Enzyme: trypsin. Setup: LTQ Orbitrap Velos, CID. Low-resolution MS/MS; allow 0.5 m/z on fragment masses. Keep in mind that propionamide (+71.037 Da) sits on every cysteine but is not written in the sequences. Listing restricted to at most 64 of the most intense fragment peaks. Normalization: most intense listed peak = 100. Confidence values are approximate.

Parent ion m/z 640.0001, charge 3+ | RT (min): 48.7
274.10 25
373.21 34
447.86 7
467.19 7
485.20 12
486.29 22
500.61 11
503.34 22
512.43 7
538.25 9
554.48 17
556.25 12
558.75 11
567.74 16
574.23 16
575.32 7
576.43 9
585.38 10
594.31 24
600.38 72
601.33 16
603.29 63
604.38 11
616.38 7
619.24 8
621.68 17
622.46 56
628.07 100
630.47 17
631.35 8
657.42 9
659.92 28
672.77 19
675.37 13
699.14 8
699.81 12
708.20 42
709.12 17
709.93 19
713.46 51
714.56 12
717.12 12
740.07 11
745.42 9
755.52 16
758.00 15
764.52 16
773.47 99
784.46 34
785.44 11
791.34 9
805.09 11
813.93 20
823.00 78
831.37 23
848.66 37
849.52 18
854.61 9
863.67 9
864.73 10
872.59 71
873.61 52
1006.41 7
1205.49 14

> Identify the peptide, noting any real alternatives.
ATSGSVATSDEQALNLVVR (almost certain)

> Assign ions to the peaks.
y(2) 274.10; y(3) 373.21; b(6)-H2O 485.20; y(4) 486.29; y(9)-H2O++ 512.43; b(7)-H2O 556.25; b(12)-H2O++ 558.75; b(12)++ 567.74; b(7) 574.23; b(7) M+1 575.32; b(13)-H2O++ 594.31; y(5) 600.38; y(5) M+1 601.33; b(13)++ 603.29; y(11)++ 622.46; b(14)++ 659.92; y(12)++ 672.77; b(8) 675.37; y(13)++ 708.20; y(6) 713.46; y(6) M+1 714.56; b(15)++ 717.12; y(14)++ 758.00; b(16)-H2O++ 764.52; b(16)++ 773.47; y(7) 784.46; y(7) M+1 785.44; b(17)-H2O++ 813.93; b(17)++ 823.00; b(18)++ 872.59; b(11) 1006.41; b(13) 1205.49